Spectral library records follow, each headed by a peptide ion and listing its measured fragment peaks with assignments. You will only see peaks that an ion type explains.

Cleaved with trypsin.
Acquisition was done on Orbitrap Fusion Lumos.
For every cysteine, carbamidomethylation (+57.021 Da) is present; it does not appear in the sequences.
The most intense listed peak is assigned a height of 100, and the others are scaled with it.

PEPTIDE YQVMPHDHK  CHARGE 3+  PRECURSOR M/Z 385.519
  pic 110.071 / 11 [immonium H]
  pic 129.102 / 15 [y1-H2O]
  pic 130.086 / 5 [y1-NH3]
  pic 136.076 / 100 [immonium Y]
  pic 147.113 / 8 [y1]
  pic 266.161 / 12 [y2-H2O]
  pic 284.172 / 19 [y2]
  pic 292.130 / 7 [b2]
  pic 350.146 / 15 [internal PHD]
  pic 381.189 / 6 [y3-H2O]
  pic 390.154 / 4 [internal HDH]
  pic 399.199 / 9 [y3]
  pic 487.207 / 10 [internal PHDH]
  pic 505.216 / 10 [b4-NH3]
  pic 518.247 / 14 [y4-H2O]
  pic 536.258 / 13 [y4]
  pic 615.300 / 25 [y5-H2O]
  pic 619.286 / 10 [b5]
  pic 633.310 / 42 [y5]
  pic 764.357 / 5 [y6]
Assignment confidence: very high, 99%

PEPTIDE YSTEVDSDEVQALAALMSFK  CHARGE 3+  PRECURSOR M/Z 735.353
  pic 185.128 / 12 [internal AL]
  pic 191.084 / 7 [internal MS-CO]
  pic 201.123 / 12 [internal EV-CO]
  pic 217.136 / 7 [internal LM-CO]
  pic 219.079 / 10 [internal MS]
  pic 223.108 / 8 [a2]
  pic 228.134 / 13 [internal VQ]
  pic 229.117 / 10 [internal EV]
  pic 231.097 / 10 [internal TE]
  pic 235.107 / 7 [internal SF]
  pic 245.077 / 9 [internal DE]
  pic 245.131 / 9 [internal LM]
  pic 256.166 / 16 [internal ALA]
  pic 294.180 / 22 [y2]
  pic 332.107 / 7 [internal SDE]
  pic 334.140 / 10 [b3-H2O]
  pic 381.213 / 47 [y3]
  pic 463.184 / 7 [b4-H2O]
  pic 481.193 / 12 [b4]
  pic 512.253 / 39 [y4]
  pic 531.287 / 8 [y10-H2O 2+]
  pic 580.259 / 12 [b5]
  pic 625.336 / 34 [y5]
  pic 695.291 / 13 [b6]
  pic 696.372 / 66 [y6]
  pic 767.409 / 100 [y7]
  pic 880.491 / 63 [y8]
  pic 897.351 / 11 [b8]
  pic 951.529 / 67 [y9]
  pic 1008.382 / 14 [b9-H2O]
  pic 1026.387 / 60 [b9]
  pic 1062.551 / 20 [y10-NH3]
  pic 1125.462 / 15 [b10]
Assignment confidence: very high, 99%

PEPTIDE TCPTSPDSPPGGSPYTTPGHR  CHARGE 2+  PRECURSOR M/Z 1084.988
  pic 171.112 / 1 [internal PT-CO]
  pic 175.118 / 4 [y1]
  pic 181.096 / 3 [internal PT-H2O]
  pic 185.091 / 1 [internal SP]
  pic 199.107 / 2 [internal PT]
  pic 213.086 / 2 [internal PD]
  pic 234.089 / 2 [a2]
  pic 262.084 / 12 [b2]
  pic 268.128 / 12 [internal PTS-H2O]
  pic 282.108 / 2 [internal SPD-H2O]
  pic 286.139 / 3 [internal PTS]
  pic 299.134 / 1 [internal PGGS]
  pic 300.118 / 4 [internal SPD]
  pic 359.139 / 2 [b3]
  pic 396.187 / 2 [internal PPGGS]
  pic 397.174 / 1 [internal PDSP]
  pic 449.224 / 3 [y4-NH3]
  pic 466.251 / 17 [y4]
  pic 498.218 / 5 [internal PTSPD]
  pic 529.208 / 1 [b5-H2O]
  pic 567.300 / 3 [y5]
  pic 585.253 / 2 [internal PTSPDS]
  pic 653.818 / 1 [y13-NH3 2+]
  pic 668.346 / 4 [y6]
  pic 705.835 / 1 [y14 2+]
  pic 911.431 / 2 [y8-NH3]
  pic 928.462 / 20 [y8]
  pic 1015.497 / 6 [y9]
  pic 1072.523 / 6 [y10]
  pic 1129.537 / 10 [y11]
  pic 1208.569 / 2 [y12-H2O]
  pic 1226.599 / 45 [y12]
  pic 1305.634 / 7 [y13-H2O]
  pic 1323.644 / 100 [y13]
  pic 1392.666 / 3 [y14-H2O]
  pic 1393.655 / 4 [y14-NH3]
  pic 1410.681 / 43 [y14]
  pic 1525.709 / 5 [y15]
  pic 1604.743 / 4 [y16-H2O]
  pic 1622.762 / 40 [y16]
  pic 1709.797 / 4 [y17]
  pic 1810.835 / 2 [y18]
  pic 1907.908 / 6 [y19]
Assignment confidence: very high, 99%